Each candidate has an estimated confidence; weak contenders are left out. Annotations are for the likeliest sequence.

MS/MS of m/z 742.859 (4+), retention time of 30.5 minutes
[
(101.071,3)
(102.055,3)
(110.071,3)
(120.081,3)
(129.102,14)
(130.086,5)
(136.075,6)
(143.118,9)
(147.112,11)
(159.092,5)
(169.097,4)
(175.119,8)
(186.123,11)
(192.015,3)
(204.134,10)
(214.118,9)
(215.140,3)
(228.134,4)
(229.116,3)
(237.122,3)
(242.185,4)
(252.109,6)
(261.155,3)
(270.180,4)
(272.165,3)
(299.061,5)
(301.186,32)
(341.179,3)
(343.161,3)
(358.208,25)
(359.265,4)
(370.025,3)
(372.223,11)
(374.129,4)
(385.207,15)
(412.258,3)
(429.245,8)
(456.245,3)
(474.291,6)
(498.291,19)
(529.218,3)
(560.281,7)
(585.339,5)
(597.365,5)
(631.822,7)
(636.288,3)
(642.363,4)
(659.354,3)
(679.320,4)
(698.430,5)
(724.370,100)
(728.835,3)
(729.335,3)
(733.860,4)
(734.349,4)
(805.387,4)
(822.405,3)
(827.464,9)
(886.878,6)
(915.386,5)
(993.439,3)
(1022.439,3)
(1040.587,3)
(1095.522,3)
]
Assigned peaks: Imm-Q = 101.071; Imm-E = 102.055; Imm-H = 110.071; y1-H2O+ = 129.102; y1-NH3+ = 130.086; y1+ = 147.112; y2-H2O+ = 186.123; y2+ = 204.134; b2+ = 252.109; y3+ = 301.186; internal-NVE = 343.161; y4+ = 372.223; internal-NSGD = 374.129; internal-NVEI = 456.245; b8++ = 529.218; y6+ = 585.339; b10++ = 636.288; y7+ = 698.430; b12++ = 728.835; b12++ 13C = 729.335; y8+ = 827.464; b16++ = 915.386; b8-CH4SO+ = 993.439; y10+ = 1040.587
Likeliest peptide: NHKE[Carbamidomethyl]EM[Oxidation]SQLTGQNSGDVNVEINVAPGK [unlikely] or NHKEE[Carbamidomethyl]M[Oxidation]SQLTGQNSGDVNVEINVAPGK [unlikely] or NHK[Carbamidomethyl]EEM[Oxidation]SQLTGQNSGDVNVEINVAPGK [unlikely] or [Carbamidomethyl]-NHKEEM[Oxidation]SQLTGQNSGDVNVEINVAPGK [unlikely]

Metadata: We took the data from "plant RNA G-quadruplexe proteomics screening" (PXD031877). organism=Arabidopsis thaliana. Experimental condition: material: 7-day-old seedling lysate. The sample was digested using trypsin. Acquisition instrument: Q Exactive HF-X.